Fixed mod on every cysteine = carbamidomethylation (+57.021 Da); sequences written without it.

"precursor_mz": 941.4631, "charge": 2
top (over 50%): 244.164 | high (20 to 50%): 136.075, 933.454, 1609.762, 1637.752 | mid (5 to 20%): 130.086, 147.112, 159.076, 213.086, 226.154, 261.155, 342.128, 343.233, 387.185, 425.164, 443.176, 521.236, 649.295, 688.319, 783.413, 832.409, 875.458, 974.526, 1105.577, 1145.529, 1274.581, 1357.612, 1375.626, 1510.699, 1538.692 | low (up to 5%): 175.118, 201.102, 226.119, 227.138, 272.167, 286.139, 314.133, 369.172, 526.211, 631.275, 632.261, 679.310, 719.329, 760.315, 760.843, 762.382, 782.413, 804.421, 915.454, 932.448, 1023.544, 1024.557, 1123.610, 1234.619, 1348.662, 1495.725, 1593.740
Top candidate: TGLDFNEMVLLQMENK [high]
PTMs: none | Elemental formula: C81H132N20O27S2 | Precursor mass error: +5.5 ppm | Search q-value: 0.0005 | Neutral mass: 1880.912 Da | Order taken from the database: T1-G2, L3-D4, M13-E14
Explained peaks:
- y1, 147.112
- y2, 261.155
- y4, 521.236
- y5, 649.295
- y6, 762.382
- y7, 875.458
- y8, 974.526
- y9, 1105.577
- y10, 1234.619
- y11, 1348.662
- y12, 1495.725
- b2, 159.076
- b4, 387.185
- y1-NH3, 130.086
- y5-NH3, 632.261
- y13-NH3, 1593.740
- b4-H2O, 369.172
- b6-NH3, 631.275
- b7-NH3, 760.315
- a3, 244.164
- p-H2O^2+, 932.448
- internal-GLD, 286.139

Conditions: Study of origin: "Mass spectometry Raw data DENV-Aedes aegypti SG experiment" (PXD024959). Species listed for the study: Aedes aegypti and Dengue virus. enzyme=trypsin.